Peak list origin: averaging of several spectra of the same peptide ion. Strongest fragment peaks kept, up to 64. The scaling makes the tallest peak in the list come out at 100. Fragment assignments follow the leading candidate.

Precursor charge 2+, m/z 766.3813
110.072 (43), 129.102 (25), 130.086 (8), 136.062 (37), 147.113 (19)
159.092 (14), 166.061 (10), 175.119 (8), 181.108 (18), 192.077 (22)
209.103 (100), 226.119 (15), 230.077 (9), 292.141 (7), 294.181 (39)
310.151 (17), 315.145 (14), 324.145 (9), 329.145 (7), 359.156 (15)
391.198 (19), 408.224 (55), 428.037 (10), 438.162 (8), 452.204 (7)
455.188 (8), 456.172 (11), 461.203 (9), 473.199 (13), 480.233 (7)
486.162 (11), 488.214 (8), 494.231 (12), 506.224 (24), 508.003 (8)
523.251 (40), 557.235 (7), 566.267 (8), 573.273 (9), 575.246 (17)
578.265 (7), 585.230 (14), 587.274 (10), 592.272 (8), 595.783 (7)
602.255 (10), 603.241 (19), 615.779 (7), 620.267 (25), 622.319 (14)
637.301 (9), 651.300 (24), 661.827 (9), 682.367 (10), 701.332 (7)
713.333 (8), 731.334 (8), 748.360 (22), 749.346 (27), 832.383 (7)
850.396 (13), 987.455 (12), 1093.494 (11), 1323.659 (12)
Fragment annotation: 209.103 = b2, 110.072 = imm H, 651.300 = b10 2+, 181.108 = a2, 310.151 = b3, 159.092 = imm W, 850.396 = b7, 494.231 = b8 2+, 987.455 = b8, 1323.659 = y10, 587.274 = b9 2+, 682.367 = y5, 461.203 = internal-HHW, 713.333 = b6, 566.267 = b5, 832.383 = b7-H2O, 292.141 = b3-H2O, 452.204 = internal-HWQ, 578.265 = b9-H2O 2+
ID: AHTQQFHHWQVL
Est. probability: 0.99
Modifications: none; Intensity explained: 33%; Protein's organism: Escherichia coli

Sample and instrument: Material from Escherichia coli was analysed. The spectra were recorded with HCD fragmentation.